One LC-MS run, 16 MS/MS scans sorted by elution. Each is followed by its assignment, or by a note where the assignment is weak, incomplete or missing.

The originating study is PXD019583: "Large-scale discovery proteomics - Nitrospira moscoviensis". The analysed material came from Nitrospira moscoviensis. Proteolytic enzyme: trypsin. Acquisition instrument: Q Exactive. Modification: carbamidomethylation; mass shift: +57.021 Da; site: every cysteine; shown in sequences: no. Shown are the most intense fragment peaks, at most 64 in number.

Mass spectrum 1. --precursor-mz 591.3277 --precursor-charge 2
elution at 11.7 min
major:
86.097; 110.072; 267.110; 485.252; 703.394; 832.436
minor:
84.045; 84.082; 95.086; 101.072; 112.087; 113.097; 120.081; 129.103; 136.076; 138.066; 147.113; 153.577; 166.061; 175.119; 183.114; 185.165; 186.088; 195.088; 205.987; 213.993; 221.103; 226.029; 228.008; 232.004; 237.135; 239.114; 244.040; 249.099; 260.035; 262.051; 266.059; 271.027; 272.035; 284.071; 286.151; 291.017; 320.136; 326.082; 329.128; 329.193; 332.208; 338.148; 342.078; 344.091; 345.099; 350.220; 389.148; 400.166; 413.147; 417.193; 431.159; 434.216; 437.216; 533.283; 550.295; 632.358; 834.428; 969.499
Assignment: LVHEAVVMQR (0.99)
Mods: none; Precursor mass error: +1.8 ppm; Observed mass: 1180.641 Da; Stretches of unproven order: L1-V2, M8-Q9
Matched peaks:
| m/z | ion |
|---|---|
| 175.119 | y_1 |
| 434.216 | y_3 |
| 533.283 | y_4 |
| 632.358 | y_5 |
| 703.394 | y_6 |
| 832.436 | y_7 |
| 969.499 | y_8 |
| 485.252 | y_8^2+ |
| 350.220 | b_3 |
| 550.295 | b_5 |
| 286.151 | y_2-17 |
| 417.193 | y_3-17 |
| 332.208 | b_3-18 |
| 185.165 | a_2 |
| 237.135 | internal VH |
| 239.114 | internal HE-28 |
| 249.099 | internal HE-18 |
| 267.110 | internal HE |
| 320.136 | internal HEA-18 |
| 338.148 | internal HEA |
| 437.216 | internal VHEA |
| 84.045 | immonium E-18 |
| 86.097 | immonium L/I |
| 101.072 | immonium Q |
| 110.072 | immonium H |
| 112.087 | immonium R-17 |

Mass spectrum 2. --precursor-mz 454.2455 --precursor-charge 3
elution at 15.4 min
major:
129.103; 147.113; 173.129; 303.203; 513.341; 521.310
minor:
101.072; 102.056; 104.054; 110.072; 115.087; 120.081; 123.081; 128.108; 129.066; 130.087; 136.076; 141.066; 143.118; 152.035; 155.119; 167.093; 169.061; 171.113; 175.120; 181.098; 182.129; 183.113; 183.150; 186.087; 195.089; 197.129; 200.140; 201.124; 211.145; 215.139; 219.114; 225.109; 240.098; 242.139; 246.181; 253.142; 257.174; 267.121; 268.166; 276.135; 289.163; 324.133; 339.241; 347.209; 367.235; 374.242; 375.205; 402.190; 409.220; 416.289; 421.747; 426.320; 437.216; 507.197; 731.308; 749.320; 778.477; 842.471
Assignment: IEGHTD[Dehydrated]NVPIGVK (0.70); else IEGHT[Dehydrated]DNVPIGVK (0.15)
The doubt is over which residue is modified.
Observed mass: 1359.715 Da
Matched peaks for the leading candidate:
| m/z | ion |
|---|---|
| 147.113 | y_1 |
| 246.181 | y_2 |
| 303.203 | y_3 |
| 416.289 | y_4 |
| 513.341 | y_5 |
| 257.174 | y_5^2+ |
| 437.216 | b_4 |
| 219.114 | b_4^2+ |
| 749.320 | b_7 |
| 129.103 | y_1-18 |
| 130.087 | y_1-17 |
| 731.308 | b_7-18 |
| 215.139 | a_2 |
| 409.220 | a_4 |
| 268.166 | internal PIG |
| 324.133 | internal EGH |
| 367.235 | internal VPIG |
| 102.056 | immonium E |
| 110.072 | immonium H |

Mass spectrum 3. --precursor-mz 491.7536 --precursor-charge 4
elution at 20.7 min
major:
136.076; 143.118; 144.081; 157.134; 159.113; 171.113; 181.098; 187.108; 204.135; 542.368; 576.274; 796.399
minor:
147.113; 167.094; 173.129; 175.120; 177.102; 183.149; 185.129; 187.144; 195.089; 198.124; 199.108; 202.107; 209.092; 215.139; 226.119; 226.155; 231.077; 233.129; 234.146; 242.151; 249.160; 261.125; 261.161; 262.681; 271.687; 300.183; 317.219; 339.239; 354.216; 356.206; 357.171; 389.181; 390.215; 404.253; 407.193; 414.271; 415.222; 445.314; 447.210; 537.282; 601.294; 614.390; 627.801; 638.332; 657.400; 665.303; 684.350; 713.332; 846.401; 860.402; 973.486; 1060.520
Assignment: GIEPPTLGHSIFHGQSER via the M+2 peak (0.99)
Mods: none; Observed mass: 1962.985 Da (M+2 peak); Stretches of unproven order: G1-I2, E3-T6, G8-H9, G14-E17
Matched peaks:
| m/z | ion |
|---|---|
| 175.120 | y_1 |
| 576.274 | y_5 |
| 713.332 | y_6 |
| 357.171 | y_6^2+ |
| 860.402 | y_7 |
| 973.486 | y_8 |
| 1060.520 | y_9 |
| 627.801 | y_11^2+ |
| 684.350 | y_12^2+ |
| 171.113 | b_2 |
| 143.118 | a_2 |

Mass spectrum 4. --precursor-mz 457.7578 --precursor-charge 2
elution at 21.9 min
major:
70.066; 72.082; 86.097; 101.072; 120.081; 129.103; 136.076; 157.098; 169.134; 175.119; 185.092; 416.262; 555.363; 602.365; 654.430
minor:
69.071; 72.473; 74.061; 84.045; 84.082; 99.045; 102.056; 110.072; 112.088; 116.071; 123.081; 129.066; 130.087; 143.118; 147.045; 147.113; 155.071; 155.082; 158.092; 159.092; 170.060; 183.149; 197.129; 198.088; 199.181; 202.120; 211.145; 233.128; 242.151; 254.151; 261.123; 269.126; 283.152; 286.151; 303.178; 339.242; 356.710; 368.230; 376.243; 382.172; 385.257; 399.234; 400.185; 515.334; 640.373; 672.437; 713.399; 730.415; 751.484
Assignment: [Formyl]-GVQSVLQR (0.85)
Mods: formylation on the N-terminus; Precursor mass error: +3.2 ppm; Observed mass: 913.501 Da; Stretches of unproven order: G1-V2
Matched peaks:
| m/z | ion |
|---|---|
| 175.119 | y_1 |
| 303.178 | y_2 |
| 416.262 | y_3 |
| 515.334 | y_4 |
| 602.365 | y_5 |
| 730.415 | y_6 |
| 185.092 | b_2 |
| 400.185 | b_4 |
| 158.092 | y_1-17 |
| 286.151 | y_2-17 |
| 399.234 | y_3-17 |
| 713.399 | y_6-17 |
| 356.710 | y_6-18^2+ |
| 382.172 | b_4-18 |
| 157.098 | a_2 |
| 72.082 | immonium V |
| 84.045 | immonium Q-17 |
| 86.097 | immonium L/I |
| 101.072 | immonium Q |
| 112.088 | immonium R-17 |

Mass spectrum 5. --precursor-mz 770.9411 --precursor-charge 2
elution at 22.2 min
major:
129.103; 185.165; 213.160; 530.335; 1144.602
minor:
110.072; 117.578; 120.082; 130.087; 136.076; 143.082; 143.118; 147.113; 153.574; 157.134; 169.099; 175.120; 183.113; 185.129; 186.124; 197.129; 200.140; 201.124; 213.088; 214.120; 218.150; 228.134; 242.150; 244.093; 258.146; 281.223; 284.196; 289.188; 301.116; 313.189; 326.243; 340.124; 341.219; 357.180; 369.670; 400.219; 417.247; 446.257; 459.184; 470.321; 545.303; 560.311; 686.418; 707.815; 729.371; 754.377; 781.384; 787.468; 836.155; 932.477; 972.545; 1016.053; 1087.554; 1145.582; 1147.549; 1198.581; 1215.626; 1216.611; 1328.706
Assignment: LVIAGDGQTGVLQAAK (0.99)
Mods: none; Precursor mass error: +3.6 ppm; Observed mass: 1539.868 Da; Stretches of unproven order: L1-V2, G7-Q8, G10-V11
Matched peaks:
| m/z | ion |
|---|---|
| 147.113 | y_1 |
| 218.150 | y_2 |
| 289.188 | y_3 |
| 417.247 | y_4 |
| 530.335 | y_5 |
| 686.418 | y_7 |
| 787.468 | y_8 |
| 972.545 | y_10 |
| 1087.554 | y_11 |
| 1144.602 | y_12 |
| 1215.626 | y_13 |
| 1328.706 | y_14 |
| 213.160 | b_2 |
| 326.243 | b_3 |
| 129.103 | y_1-18 |
| 130.087 | y_1-17 |
| 200.140 | y_2-18 |
| 201.124 | y_2-17 |
| 400.219 | y_4-17 |
| 185.165 | a_2 |
| 143.082 | internal AA |
| 157.134 | internal IA-28 |
| 185.129 | internal IA |
| 242.150 | internal LQ |
| 244.093 | internal AGD |
| 258.146 | internal TGV |
| 284.196 | internal VIA |
| 301.116 | internal DGQ |
| 313.189 | internal LQA |
| 341.219 | internal VLQ |
| 357.180 | internal IAGD |

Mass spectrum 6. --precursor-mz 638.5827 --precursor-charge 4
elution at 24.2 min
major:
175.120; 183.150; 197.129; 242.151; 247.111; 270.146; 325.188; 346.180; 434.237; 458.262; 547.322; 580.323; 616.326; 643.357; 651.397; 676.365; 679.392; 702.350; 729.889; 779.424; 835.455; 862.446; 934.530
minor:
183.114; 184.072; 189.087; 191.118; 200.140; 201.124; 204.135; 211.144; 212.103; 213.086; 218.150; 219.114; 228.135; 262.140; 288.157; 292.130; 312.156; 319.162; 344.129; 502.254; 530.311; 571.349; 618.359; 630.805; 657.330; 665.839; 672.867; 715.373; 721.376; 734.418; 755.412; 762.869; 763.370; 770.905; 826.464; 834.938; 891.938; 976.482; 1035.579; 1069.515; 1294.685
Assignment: VM[Oxidation]VINEYQVNLGDESGRDLVRK via the M+1 peak (0.90)
Mods: oxidation on M2; Observed mass: 2550.302 Da (M+1 peak); Stretches of unproven order: V1-M2, I4-E6, Y7-Q8, G12-K22
Matched peaks:
| m/z | ion |
|---|---|
| 616.326 | y_11^2+ |
| 672.867 | y_12^2+ |
| 729.889 | y_13^2+ |
| 779.424 | y_14^2+ |
| 247.111 | b_2 |
| 346.180 | b_3 |
| 702.350 | b_6 |
| 721.376 | y_13-17^2+ |
| 770.905 | y_14-17^2+ |
| 834.938 | y_15-17^2+ |
| 183.114 | b_2-64 |
| 219.114 | a_2 |

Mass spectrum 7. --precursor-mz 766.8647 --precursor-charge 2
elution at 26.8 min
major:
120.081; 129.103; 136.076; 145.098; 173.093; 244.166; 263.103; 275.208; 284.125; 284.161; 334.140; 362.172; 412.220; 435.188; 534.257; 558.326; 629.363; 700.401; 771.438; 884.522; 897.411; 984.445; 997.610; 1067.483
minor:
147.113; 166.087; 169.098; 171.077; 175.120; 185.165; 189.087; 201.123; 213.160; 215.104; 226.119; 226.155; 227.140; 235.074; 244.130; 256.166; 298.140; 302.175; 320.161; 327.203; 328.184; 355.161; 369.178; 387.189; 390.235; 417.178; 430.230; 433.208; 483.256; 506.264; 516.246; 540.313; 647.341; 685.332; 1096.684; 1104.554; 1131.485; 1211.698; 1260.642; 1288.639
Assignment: STLVM[Oxidation]SPDSEFFR via the M+1 peak (0.90)
Mods: oxidation on M5; Observed mass: 1531.715 Da (M+1 peak); Stretches of unproven order: S1-T2, P7-D8, S9-F12
Matched peaks:
| m/z | ion |
|---|---|
| 175.120 | y_1 |
| 685.332 | y_5 |
| 897.411 | y_7 |
| 984.445 | y_8 |
| 1131.485 | y_9 |
| 189.087 | b_2 |
| 302.175 | b_3 |
| 1067.483 | y_9-64 |
| 171.077 | b_2-18 |
| 284.161 | b_3-18 |
| 120.081 | immonium F |

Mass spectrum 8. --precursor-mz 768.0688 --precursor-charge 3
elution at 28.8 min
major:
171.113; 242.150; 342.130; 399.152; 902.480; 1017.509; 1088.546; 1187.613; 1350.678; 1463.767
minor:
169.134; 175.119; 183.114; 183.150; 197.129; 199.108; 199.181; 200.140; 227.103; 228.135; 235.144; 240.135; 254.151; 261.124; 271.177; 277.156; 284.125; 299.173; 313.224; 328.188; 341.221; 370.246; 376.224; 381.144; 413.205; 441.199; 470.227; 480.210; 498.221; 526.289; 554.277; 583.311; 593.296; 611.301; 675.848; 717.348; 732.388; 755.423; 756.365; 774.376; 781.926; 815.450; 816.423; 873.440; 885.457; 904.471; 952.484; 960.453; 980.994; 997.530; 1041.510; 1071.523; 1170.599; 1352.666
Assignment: GLAVGPEDVLYVADSGNNRVQK via the M+1 peak (0.99)
Mods: none; Observed mass: 2301.185 Da (M+1 peak); Stretches of unproven order: G1-L2, P6-D8, G16-K22
Matched peaks:
| m/z | ion |
|---|---|
| 815.450 | y_7 |
| 902.480 | y_8 |
| 1017.509 | y_9 |
| 1088.546 | y_10 |
| 1187.613 | y_11 |
| 1350.678 | y_12 |
| 675.848 | y_12^2+ |
| 1463.767 | y_13 |
| 732.388 | y_13^2+ |
| 781.926 | y_14^2+ |
| 952.484 | y_17^2+ |
| 980.994 | y_18^2+ |
| 171.113 | b_2 |
| 242.150 | b_3 |
| 341.221 | b_4 |
| 885.457 | y_8-17 |
| 1071.523 | y_10-17 |
| 1170.599 | y_11-17 |
| 313.224 | a_4 |
| 199.108 | internal PE-28 |
| 200.140 | internal VQ-28 |
| 227.103 | internal PE |
| 228.135 | internal VQ |
| 254.151 | internal VGP |
| 277.156 | internal LY |
| 284.125 | internal GPE |
| 328.188 | internal DVL |
| 342.130 | internal PED |
| 376.224 | internal VLY |
| 399.152 | internal GPED |
| 441.199 | internal PEDV |
| 717.348 | internal PEDVLY |

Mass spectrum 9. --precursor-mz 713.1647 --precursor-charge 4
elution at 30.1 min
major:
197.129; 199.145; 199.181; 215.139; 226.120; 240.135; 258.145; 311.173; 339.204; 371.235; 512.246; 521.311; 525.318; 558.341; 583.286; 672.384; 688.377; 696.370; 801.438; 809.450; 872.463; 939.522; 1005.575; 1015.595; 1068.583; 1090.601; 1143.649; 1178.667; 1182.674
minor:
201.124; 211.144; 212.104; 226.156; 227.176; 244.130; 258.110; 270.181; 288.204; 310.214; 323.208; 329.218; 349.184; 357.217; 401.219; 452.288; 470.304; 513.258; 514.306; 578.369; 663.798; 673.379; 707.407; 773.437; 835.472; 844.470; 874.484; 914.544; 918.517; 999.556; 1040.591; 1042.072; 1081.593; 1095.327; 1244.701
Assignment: VVVGSILPPKGVVEQTTQTIIQEQRK via the M+2 peak (0.90)
Mods: none; Observed mass: 2848.630 Da (M+2 peak); Stretches of unproven order: V3-L7, P8-Q15, Q22-K26
Matched peaks:
| m/z | ion |
|---|---|
| 688.377 | y_5 |
| 914.544 | y_7 |
| 1015.595 | y_8 |
| 339.204 | y_8^3+ |
| 1143.649 | y_9 |
| 1244.701 | y_10 |
| 673.379 | y_11^2+ |
| 1090.601 | y_19^2+ |
| 199.145 | b_2 |
| 226.120 | internal VGS-18 |
| 240.135 | internal GSI-18 |
| 244.130 | internal VGS |
| 258.145 | internal GSI |
| 323.208 | internal PPK |
| 357.217 | internal VGSI |
| 578.369 | internal PPKGVV |

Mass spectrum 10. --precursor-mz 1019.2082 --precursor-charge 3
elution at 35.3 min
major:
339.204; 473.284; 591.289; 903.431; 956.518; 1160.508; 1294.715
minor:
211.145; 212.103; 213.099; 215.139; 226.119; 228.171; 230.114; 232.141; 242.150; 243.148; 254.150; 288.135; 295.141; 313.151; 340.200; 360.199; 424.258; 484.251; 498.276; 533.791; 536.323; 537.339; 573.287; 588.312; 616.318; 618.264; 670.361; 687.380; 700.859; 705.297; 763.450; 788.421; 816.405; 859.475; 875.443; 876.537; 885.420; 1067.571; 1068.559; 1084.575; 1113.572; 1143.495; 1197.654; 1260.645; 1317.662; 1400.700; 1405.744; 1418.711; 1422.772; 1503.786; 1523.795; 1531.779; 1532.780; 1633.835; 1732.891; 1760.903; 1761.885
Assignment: ARDFTPGASPLFGTLTQPLQPATVDIQGR via the M+1 peak (0.99)
Mods: none; Observed mass: 3054.603 Da (M+1 peak); Stretches of unproven order: A1-T5, P6-A8, P10-L11, L15-T16, P21-A22, G28-R29
Matched peaks:
| m/z | ion |
|---|---|
| 232.141 | y_2 |
| 360.199 | y_3 |
| 473.284 | y_4 |
| 588.312 | y_5 |
| 687.380 | y_6 |
| 788.421 | y_7 |
| 956.518 | y_9 |
| 1084.575 | y_10 |
| 1197.654 | y_11 |
| 1294.715 | y_12 |
| 1422.772 | y_13 |
| 591.289 | b_5 |
| 816.405 | b_8 |
| 903.431 | b_9 |
| 1113.572 | b_11 |
| 1260.645 | b_12 |
| 1317.662 | b_13 |
| 1418.711 | b_14 |
| 1760.903 | b_17 |
| 533.791 | y_10-18^2+ |
| 1405.744 | y_13-17 |
| 885.420 | b_9-18 |
| 1400.700 | b_14-18 |
| 700.859 | b_14-18^2+ |
| 875.443 | a_9 |
| 211.145 | internal PL |
| 212.103 | internal TQ-18 |
| 215.139 | internal TL |
| 226.119 | internal QP |
| 230.114 | internal TQ |
| 242.150 | internal LQ |
| 313.151 | internal PGAS |
| 339.204 | internal QPL |

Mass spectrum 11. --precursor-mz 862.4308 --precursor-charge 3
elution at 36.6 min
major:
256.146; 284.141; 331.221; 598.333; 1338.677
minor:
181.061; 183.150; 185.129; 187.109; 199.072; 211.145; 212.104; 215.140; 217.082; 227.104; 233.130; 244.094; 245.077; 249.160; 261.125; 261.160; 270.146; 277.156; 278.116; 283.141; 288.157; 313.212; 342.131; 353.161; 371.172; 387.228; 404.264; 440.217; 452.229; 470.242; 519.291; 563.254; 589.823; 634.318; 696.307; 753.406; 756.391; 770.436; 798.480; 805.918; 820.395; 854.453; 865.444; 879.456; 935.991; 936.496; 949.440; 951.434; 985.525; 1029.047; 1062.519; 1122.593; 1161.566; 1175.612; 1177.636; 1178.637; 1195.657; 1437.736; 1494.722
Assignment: DEPWSVIFVSNDPNLTPQVDRR via the M+1 peak (0.99)
Mods: none; Observed mass: 2584.271 Da (M+1 peak); Stretches of unproven order: D1-E2, S10-D12, P13-T16, P17-D20
Matched peaks:
| m/z | ion |
|---|---|
| 331.221 | y_2 |
| 770.436 | y_6 |
| 1195.657 | y_10 |
| 598.333 | y_10^2+ |
| 756.391 | y_13^2+ |
| 805.918 | y_14^2+ |
| 879.456 | y_15^2+ |
| 935.991 | y_16^2+ |
| 985.525 | y_17^2+ |
| 1029.047 | y_18^2+ |
| 245.077 | b_2 |
| 342.131 | b_3 |
| 313.212 | y_2-18 |
| 753.406 | y_6-17 |
| 854.453 | y_7-17 |
| 1177.636 | y_10-18 |
| 1178.637 | y_10-17 |
| 589.823 | y_10-17^2+ |
| 1494.722 | y_13-17 |
| 696.307 | b_6-18 |
| 217.082 | a_2 |
| 187.109 | internal SV |
| 212.104 | internal PN |
| 215.140 | internal LT |
| 227.104 | internal EP |
| 256.146 | internal PW-28 |
| 261.160 | internal IF |
| 284.141 | internal PW |
| 353.161 | internal PWS-18 |
| 371.172 | internal PWS |
| 440.217 | internal DPNL |
| 470.242 | internal PWSV |
| 936.496 | y_16^2+ M+1 |

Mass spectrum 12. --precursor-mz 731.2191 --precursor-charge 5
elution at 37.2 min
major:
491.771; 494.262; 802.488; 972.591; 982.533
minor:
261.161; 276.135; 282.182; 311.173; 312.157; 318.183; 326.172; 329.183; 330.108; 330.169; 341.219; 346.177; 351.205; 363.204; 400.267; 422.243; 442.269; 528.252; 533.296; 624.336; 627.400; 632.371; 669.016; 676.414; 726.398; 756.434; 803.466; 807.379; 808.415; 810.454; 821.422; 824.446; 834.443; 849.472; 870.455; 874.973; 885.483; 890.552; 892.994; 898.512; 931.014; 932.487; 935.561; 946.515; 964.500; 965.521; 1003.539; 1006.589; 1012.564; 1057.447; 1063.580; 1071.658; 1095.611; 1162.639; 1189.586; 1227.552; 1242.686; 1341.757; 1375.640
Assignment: TLNITQSAIGKPNKWTTVVALAVFIPEENLPKR via the M+3 peak (0.80); else TLNITQSAIGKPN[Deamidated]KWTTVVALAVFIPEENLPKR via the M+2 peak (0.05)
The 1 Da shift has two readings: isotope or deamidation.
Observed mass: 3651.059 Da (M+3 peak)
Matched peaks for the leading candidate:
| m/z | ion |
|---|---|
| 400.267 | y_3 |
| 627.400 | y_5 |
| 756.434 | y_6 |
| 885.483 | y_7 |
| 982.533 | y_8 |
| 491.771 | y_8^2+ |
| 1095.611 | y_9 |
| 1242.686 | y_10 |
| 1341.757 | y_11 |
| 329.183 | b_3 |
| 442.269 | b_4 |
| 311.173 | b_3-18 |
| 312.157 | b_3-17 |
| 318.183 | internal AVF |
| 341.219 | internal LNI |

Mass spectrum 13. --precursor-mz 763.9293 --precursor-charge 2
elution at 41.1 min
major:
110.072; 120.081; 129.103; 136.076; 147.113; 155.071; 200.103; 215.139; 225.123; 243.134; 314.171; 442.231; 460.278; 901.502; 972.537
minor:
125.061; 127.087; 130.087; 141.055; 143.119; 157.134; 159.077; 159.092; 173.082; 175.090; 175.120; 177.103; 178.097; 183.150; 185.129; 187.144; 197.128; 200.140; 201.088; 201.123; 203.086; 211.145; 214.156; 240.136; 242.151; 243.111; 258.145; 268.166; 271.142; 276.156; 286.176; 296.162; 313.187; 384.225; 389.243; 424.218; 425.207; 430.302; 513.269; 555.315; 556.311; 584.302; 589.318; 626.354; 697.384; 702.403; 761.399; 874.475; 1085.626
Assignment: [Formyl]-TLAQLAAQLEAIEK (0.85)
Mods: formylation on the N-terminus; Precursor mass error: +5.8 ppm; Observed mass: 1525.844 Da; Stretches of unproven order: T1-L2
Matched peaks:
| m/z | ion |
|---|---|
| 147.113 | y_1 |
| 276.156 | y_2 |
| 389.243 | y_3 |
| 460.278 | y_4 |
| 589.318 | y_5 |
| 702.403 | y_6 |
| 901.502 | y_8 |
| 972.537 | y_9 |
| 1085.626 | y_10 |
| 243.134 | b_2 |
| 314.171 | b_3 |
| 442.231 | b_4 |
| 555.315 | b_5 |
| 626.354 | b_6 |
| 697.384 | b_7 |
| 129.103 | y_1-18 |
| 130.087 | y_1-17 |
| 258.145 | y_2-18 |
| 225.123 | b_2-18 |
| 296.162 | b_3-18 |
| 424.218 | b_4-18 |
| 425.207 | b_4-17 |
| 215.139 | a_2 |
| 286.176 | a_3 |
| 157.134 | internal LA-28 |
| 185.129 | internal LA |
| 200.103 | internal AQ |
| 201.088 | internal EA |
| 214.156 | internal QL-28 |
| 242.151 | internal QL |
| 271.142 | internal AAQ |
| 313.187 | internal LAQ |
| 384.225 | internal AQLA |

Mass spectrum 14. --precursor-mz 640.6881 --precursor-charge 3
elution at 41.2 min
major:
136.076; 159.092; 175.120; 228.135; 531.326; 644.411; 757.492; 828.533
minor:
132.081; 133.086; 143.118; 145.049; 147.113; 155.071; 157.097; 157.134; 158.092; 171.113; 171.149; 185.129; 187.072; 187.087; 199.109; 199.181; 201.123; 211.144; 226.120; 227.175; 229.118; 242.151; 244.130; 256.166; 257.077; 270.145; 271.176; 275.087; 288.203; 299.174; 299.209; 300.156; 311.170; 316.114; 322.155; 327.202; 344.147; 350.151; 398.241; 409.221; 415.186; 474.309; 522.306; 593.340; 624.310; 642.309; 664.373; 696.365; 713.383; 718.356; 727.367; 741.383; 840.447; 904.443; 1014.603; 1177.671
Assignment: VAGVADEVYWAILGSVLR via the M+2 peak (0.99)
Mods: none; Observed mass: 1919.042 Da (M+2 peak); Stretches of unproven order: V1-A2, D6-E7, S15-V16
Matched peaks:
| m/z | ion |
|---|---|
| 175.120 | y_1 |
| 288.203 | y_2 |
| 474.309 | y_4 |
| 531.326 | y_5 |
| 644.411 | y_6 |
| 757.492 | y_7 |
| 828.533 | y_8 |
| 1014.603 | y_9 |
| 1177.671 | y_10 |
| 171.113 | b_2 |
| 228.135 | b_3 |
| 327.202 | b_4 |
| 398.241 | b_5 |
| 642.309 | b_7 |
| 741.383 | b_8 |
| 904.443 | b_9 |
| 158.092 | y_1-17 |
| 271.176 | y_2-17 |
| 143.118 | a_2 |
| 299.209 | a_4 |
| 713.383 | a_8 |
| 157.097 | internal GV |
| 157.134 | internal AI-28 |
| 185.129 | internal AI |
| 187.072 | internal AD |
| 199.181 | internal IL-28 |
| 201.123 | internal EV-28 |
| 226.120 | internal GSV-18 |
| 227.175 | internal IL |
| 229.118 | internal EV |
| 244.130 | internal GSV |
| 299.174 | internal AGVA |
| 316.114 | internal ADE |
| 322.155 | internal YW-28 |
| 344.147 | internal DEV |
| 350.151 | internal YW |
| 415.186 | internal VADE |
| 136.076 | immonium Y |
| 159.092 | immonium W |

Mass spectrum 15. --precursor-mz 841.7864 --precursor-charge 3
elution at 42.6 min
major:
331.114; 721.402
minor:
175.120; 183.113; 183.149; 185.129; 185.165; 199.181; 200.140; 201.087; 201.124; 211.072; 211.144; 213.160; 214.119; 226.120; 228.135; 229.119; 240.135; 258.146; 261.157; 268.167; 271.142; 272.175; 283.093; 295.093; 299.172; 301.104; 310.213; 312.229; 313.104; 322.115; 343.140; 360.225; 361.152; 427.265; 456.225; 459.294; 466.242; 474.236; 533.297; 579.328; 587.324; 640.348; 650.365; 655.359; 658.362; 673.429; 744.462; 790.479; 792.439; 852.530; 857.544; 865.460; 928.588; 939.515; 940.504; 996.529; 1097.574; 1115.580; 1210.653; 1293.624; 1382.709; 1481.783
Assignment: SSWLLALGGGVVGDITGFAAAIYQR via the M+1 peak (0.99)
Mods: none; Observed mass: 2522.337 Da (M+1 peak); Stretches of unproven order: S1-W3, L7-V11, G13-D14, Y23-Q24
Matched peaks:
| m/z | ion |
|---|---|
| 175.120 | y_1 |
| 466.242 | y_3 |
| 579.328 | y_4 |
| 650.365 | y_5 |
| 721.402 | y_6 |
| 792.439 | y_7 |
| 939.515 | y_8 |
| 996.529 | y_9 |
| 1097.574 | y_10 |
| 1210.653 | y_11 |
| 1382.709 | y_13 |
| 1481.783 | y_14 |
| 361.152 | b_3 |
| 474.236 | b_4 |
| 587.324 | b_5 |
| 658.362 | b_6 |
| 343.140 | b_3-18 |
| 456.225 | b_4-18 |
| 640.348 | b_6-18 |
| 214.119 | internal GGV |
| 228.135 | internal LGG |
| 271.142 | internal GGGV |
| 299.172 | internal ALGG |

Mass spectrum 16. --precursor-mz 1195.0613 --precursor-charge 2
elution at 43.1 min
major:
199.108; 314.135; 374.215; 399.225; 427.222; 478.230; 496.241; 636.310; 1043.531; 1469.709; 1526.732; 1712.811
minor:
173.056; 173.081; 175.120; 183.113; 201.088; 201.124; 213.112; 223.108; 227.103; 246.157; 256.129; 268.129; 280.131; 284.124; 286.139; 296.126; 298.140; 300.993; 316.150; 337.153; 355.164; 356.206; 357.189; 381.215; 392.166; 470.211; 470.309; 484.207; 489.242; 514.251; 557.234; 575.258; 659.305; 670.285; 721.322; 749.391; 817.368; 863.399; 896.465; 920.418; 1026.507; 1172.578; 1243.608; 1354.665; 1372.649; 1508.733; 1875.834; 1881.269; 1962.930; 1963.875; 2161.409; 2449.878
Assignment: [Formyl]-LGDISYWGPEAEFFIFDQAR (0.90)
Mods: formylation on the N-terminus; Precursor mass error: +0.7 ppm; Observed mass: 2388.108 Da; Stretches of unproven order: L1-G2
Matched peaks:
| m/z | ion |
|---|---|
| 175.120 | y_1 |
| 246.157 | y_2 |
| 374.215 | y_3 |
| 489.242 | y_4 |
| 636.310 | y_5 |
| 749.391 | y_6 |
| 896.465 | y_7 |
| 1043.531 | y_8 |
| 1172.578 | y_9 |
| 1243.608 | y_10 |
| 1372.649 | y_11 |
| 1469.709 | y_12 |
| 1526.732 | y_13 |
| 1712.811 | y_14 |
| 199.108 | b_2 |
| 314.135 | b_3 |
| 427.222 | b_4 |
| 514.251 | b_5 |
| 863.399 | b_7 |
| 920.418 | b_8 |
| 356.206 | y_3-18 |
| 357.189 | y_3-17 |
| 1026.507 | y_8-17 |
| 1508.733 | y_13-18 |
| 296.126 | b_3-18 |
| 496.241 | b_5-18 |
| 659.305 | b_6-18 |
| 286.139 | a_3 |
| 399.225 | a_4 |
| 173.056 | internal GD |
| 183.113 | internal IS-18 |
| 201.088 | internal EA |
| 201.124 | internal IS |
| 227.103 | internal PE |
| 280.131 | internal PEA-18 |
| 284.124 | internal GPE |
| 298.140 | internal PEA |
| 316.150 | internal DIS |
| 355.164 | internal GPEA |
| 721.322 | internal PEAEFF |